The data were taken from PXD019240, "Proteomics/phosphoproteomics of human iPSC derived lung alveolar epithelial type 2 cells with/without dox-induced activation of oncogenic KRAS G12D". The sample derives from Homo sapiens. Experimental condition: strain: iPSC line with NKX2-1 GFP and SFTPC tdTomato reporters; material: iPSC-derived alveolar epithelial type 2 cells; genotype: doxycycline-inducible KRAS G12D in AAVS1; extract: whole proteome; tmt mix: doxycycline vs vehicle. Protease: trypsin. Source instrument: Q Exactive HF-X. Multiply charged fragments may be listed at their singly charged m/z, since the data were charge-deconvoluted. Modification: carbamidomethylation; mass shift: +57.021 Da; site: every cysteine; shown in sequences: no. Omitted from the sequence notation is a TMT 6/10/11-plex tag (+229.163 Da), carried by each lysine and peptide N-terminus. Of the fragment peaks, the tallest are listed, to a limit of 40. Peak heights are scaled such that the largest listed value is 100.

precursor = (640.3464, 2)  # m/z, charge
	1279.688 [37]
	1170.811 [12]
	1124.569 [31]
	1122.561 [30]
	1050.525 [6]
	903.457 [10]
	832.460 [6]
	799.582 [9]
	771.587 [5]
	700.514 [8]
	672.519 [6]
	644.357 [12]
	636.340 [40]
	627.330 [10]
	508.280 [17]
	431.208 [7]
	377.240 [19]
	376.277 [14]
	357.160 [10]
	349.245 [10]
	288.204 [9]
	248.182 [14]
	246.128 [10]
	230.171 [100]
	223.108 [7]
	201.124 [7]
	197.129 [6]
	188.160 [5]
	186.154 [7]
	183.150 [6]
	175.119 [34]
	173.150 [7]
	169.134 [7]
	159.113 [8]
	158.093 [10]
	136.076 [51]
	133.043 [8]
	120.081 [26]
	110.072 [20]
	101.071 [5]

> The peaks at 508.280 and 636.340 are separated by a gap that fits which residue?
Gap of 128.060 observed, consistent with residue mass 128.059 for glutamine (Q).

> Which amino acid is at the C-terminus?
Arginine [R].

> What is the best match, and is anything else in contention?
FMQPVCLR
Estimated confidence: confident
Next best: none close

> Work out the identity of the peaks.
Imm-Q 101.07
Imm-F 120.08
Imm-C(cam) 133.04
y1-NH3 158.09
y1 175.12
intact tag 230.17
y2 288.20
a1 349.25
int. MQP 357.16
b1 377.24
y3-NH3 431.21
b2 508.28
y5-NH3 627.33
b3 636.34
y5 644.36
b5 832.46
y7 903.46
prec 1279.69

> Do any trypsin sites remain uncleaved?
No site was missed.

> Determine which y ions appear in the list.
y1, y2, y5 and y7.

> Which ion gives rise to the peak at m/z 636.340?
m/z 636.340 is due to b3, that is, the first 3 residues (FMQ), charge 1+.

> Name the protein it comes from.
Zinc finger protein 668 (ZNF668, Q96K58), residues 121 to 128.